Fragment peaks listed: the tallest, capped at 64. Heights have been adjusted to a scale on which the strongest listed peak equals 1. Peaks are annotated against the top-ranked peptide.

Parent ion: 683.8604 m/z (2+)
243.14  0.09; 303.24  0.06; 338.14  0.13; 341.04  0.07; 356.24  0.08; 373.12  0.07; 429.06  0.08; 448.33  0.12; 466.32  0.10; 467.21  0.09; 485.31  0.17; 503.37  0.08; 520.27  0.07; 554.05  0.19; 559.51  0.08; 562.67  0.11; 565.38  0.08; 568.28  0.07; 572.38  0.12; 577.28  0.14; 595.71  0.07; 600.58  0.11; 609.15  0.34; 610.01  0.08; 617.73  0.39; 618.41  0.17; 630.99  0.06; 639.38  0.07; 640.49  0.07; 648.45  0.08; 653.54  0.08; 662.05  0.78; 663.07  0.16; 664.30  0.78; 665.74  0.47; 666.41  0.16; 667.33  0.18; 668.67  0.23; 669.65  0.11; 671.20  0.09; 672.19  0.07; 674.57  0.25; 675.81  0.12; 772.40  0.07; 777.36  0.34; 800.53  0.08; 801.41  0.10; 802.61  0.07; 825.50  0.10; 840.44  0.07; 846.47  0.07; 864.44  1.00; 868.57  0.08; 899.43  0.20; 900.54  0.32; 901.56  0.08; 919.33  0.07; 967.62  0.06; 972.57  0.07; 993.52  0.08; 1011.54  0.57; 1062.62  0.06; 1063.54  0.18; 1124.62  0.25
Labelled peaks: 448.33: y4 | 577.28: y5 +E | 664.30: y6 +S | 777.36: y7 +L | 864.44: y8 +S | 1011.54: y9 +F | 1124.62: y10 +L | 243.14: b2 +EL | 356.24: b3 +L | 503.37: b4 +F | 846.47: y8-H2O | 993.52: y9-H2O | 338.14: b3-H2O | 485.31: b4-H2O | 572.38: b5-H2O | 772.40: b7-H2O | 972.57: b9-H2O
Putative peptide: ELLFSLSEAETK (99%)
Formula: C61H99N13O22 | Monoisotopic mass: 1365.7028 Da | Precursor mass error: +2.5 ppm | Bond coverage: 7 of 11 | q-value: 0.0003 | Protein: Surfactin synthase subunit 3 (srfAC, Q08787) | Taxon: Bacillus subtilis | Precursor neutral mass: 1365.706 Da | Residues the ladder does not order: E1-L2, A9-K12

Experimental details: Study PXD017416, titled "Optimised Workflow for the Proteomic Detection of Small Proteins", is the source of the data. Organism of origin: Bacillus subtilis subsp. subtilis str. 168. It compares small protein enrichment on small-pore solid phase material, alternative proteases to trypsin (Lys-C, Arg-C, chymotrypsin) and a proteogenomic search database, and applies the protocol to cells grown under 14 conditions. Conditions of this sample: strain: 168 trp+; material: cells; extract: Lys-C digest; method: LTQ Orbitrap Elite, CID. The peptides come from proteins digested with trypsin. Fragmentation was carried out by CID. Fragments were measured at unit resolution, so match them within 0.5 m/z.